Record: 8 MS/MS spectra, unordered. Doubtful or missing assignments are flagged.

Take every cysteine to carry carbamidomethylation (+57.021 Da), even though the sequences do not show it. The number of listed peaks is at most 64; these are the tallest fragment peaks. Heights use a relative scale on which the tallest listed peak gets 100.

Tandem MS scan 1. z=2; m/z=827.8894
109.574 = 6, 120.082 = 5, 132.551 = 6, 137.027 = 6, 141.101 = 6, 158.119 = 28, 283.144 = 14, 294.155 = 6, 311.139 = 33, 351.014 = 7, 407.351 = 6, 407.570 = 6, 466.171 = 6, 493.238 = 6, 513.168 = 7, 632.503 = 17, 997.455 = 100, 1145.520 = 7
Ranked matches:
1) YFVTFPYPYMNGR | 60%
Neutral mass: 1653.764 Da
Ions assigned:
997.455  y8
311.139  b2
283.144  a2
493.238  b4-H2O
120.082  imm(F)

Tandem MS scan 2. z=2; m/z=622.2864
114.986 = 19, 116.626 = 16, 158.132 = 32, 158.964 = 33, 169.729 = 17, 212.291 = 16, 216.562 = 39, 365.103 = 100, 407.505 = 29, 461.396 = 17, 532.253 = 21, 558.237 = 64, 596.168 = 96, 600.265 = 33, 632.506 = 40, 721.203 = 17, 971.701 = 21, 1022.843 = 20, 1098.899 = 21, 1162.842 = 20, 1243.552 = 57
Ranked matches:
1) RDQAEEEPNR | 60%
Neutral mass: 1242.558 Da
Ions assigned:
600.265  b5

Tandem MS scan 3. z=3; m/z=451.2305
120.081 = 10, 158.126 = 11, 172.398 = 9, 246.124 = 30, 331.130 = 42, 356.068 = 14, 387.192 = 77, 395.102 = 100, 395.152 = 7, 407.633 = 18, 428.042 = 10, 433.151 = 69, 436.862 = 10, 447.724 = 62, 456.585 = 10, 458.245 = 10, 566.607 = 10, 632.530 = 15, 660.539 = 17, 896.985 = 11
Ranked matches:
1) CLALPAMHWPR | 60%
Neutral mass: 1350.670 Da
Ions assigned:
447.724  b8++
246.124  a2
458.245  b4

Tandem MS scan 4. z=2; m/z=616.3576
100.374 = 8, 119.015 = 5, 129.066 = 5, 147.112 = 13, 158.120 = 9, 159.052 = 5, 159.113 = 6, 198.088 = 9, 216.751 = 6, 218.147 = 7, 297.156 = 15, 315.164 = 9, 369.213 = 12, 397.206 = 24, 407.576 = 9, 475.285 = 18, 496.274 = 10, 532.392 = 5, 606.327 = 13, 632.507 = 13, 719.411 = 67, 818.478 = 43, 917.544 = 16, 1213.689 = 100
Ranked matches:
1) QSVVVLMGSLAK | 99%
Chemical formula: C54H98N14O16S; Neutral mass: 1230.701 Da; Stretches of unproven order: Q1-V3, G8-L10
Ions assigned:
719.411  y7
818.478  y8
397.206  b4-NH3
475.285  y5
917.544  y9
297.156  b3-H2O
606.327  y6
147.112  y1
496.274  b5-NH3
198.088  b2-H2O
315.164  b3
218.147  y2

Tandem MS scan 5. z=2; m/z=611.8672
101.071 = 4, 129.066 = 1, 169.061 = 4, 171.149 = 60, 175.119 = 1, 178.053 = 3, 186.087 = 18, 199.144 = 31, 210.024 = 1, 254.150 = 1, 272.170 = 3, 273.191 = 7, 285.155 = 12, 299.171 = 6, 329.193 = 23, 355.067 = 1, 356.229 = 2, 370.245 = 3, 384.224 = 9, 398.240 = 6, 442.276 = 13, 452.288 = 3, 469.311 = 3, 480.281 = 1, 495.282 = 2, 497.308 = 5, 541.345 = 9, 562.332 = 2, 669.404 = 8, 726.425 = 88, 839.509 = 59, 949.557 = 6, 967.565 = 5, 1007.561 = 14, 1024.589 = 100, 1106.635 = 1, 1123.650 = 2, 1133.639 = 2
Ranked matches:
1) LVRDPLSPAVR | 85%
Chemical formula: C54H95N17O15; Neutral mass: 1221.720 Da; Stretches of unproven order: L1-S7, P8-A9
Ions assigned:
442.276  y4
949.557  b9
175.119  y1

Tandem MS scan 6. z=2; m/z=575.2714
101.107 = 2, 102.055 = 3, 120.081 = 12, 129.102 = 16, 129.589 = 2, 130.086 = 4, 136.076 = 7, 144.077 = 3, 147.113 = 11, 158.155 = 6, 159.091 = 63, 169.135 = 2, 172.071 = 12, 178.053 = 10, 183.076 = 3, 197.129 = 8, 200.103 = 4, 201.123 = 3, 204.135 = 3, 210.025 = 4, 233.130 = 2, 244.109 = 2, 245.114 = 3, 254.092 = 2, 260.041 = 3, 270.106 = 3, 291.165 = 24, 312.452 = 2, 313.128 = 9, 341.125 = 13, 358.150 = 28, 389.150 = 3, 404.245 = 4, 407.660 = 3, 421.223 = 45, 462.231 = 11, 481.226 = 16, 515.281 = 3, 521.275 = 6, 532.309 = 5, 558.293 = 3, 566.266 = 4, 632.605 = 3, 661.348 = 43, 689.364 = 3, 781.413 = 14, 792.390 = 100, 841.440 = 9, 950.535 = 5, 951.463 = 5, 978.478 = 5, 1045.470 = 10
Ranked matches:
1) NGWMEQISGK | 99%
Chemical formula: C49H76N14O16S; Neutral mass: 1148.528 Da; Stretches of unproven order: N1-G2
Ions assigned:
792.390  y7
159.091  imm(W)
661.348  y6
358.150  b3
291.165  y3
129.102  y1-H2O
481.226  y8-NH3++
341.125  b3-NH3
172.071  b2
147.113  y1
532.309  y5
978.478  y8
404.245  y4
566.266  precursor-H2O++
130.086  y1-NH3
515.281  y5-NH3
204.135  y2
144.077  a2
389.150  internal MEQ
102.055  imm(E)
201.123  internal IS
244.109  internal GW
101.107  imm(K)

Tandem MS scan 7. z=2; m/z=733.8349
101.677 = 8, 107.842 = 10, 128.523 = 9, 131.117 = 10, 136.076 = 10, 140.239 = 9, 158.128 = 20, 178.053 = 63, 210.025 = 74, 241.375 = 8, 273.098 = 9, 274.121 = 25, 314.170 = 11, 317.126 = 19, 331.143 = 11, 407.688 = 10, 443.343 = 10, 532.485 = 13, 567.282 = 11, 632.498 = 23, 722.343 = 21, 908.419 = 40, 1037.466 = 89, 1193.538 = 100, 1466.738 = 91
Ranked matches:
1) ICGVEDAVSEMTR | 90%
Chemical formula: C58H99N17O23S2; Neutral mass: 1465.655 Da; Stretches of unproven order: I1-C2, D6-A7, V8-R13
Ions assigned:
1193.538  y11
1037.466  y9
908.419  y8
274.121  b2
722.343  y6
317.126  internal CGV
331.143  b3

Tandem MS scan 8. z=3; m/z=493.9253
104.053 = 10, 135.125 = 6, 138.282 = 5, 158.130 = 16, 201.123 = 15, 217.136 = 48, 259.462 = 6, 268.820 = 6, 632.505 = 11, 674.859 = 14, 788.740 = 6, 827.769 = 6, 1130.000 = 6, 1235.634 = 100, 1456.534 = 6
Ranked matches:
1) MIRDGCVMKITR | 90%
Chemical formula: C60H110N20O17S3; Neutral mass: 1478.754 Da; Stretches of unproven order: D4-R12
Ions assigned:
1235.634  y10
217.136  a2
201.123  b3++
674.859  y11++
104.053  imm(M)

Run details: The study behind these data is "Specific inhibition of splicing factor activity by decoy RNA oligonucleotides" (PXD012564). Taxon: Homo sapiens. Proteins were proteolysed with trypsin. Instrument: Q Exactive. Charge deconvolution was applied to those fragments whose charge was readable.